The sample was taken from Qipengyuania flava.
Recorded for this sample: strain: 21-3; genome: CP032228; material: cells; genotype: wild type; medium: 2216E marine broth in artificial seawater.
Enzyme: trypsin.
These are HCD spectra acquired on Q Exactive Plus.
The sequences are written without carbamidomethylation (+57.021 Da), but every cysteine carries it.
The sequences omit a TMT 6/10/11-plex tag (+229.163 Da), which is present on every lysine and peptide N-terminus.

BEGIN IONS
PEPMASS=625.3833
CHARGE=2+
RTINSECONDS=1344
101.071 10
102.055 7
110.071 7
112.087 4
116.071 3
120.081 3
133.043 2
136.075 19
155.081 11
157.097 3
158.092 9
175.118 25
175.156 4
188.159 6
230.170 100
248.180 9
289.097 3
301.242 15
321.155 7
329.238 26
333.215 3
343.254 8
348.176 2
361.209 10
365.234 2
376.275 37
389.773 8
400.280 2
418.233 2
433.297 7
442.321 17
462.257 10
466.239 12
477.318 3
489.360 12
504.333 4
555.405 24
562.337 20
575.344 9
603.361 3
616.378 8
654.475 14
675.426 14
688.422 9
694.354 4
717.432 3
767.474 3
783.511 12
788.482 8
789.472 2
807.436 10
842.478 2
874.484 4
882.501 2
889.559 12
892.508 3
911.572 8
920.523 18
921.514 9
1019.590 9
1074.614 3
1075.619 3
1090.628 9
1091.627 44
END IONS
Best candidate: VLLVEQYR as its M+1 isotope
Certainty: 0.90
Modified residues: only the fixed ones
Elemental formula: C55[13C]4H98N13[15N]O15
Calculated monoisotopic mass: 1247.7441 Da
Matched intensity: 50%
Bond coverage: 7 of 7
Stretches of unproven order: none
Explained peaks:
230.170 intact tag
329.238 b1
175.118 y1
555.405 b3
136.075 Imm-Y
920.523 y7
442.321 b2
301.242 a1
654.475 b4
783.511 b5
466.239 y3
807.436 y6
101.071 Imm-Q
158.092 y1-NH3
911.572 b6
321.155 y2-NH3
102.055 Imm-E
112.087 Imm-R-NH3
694.354 y5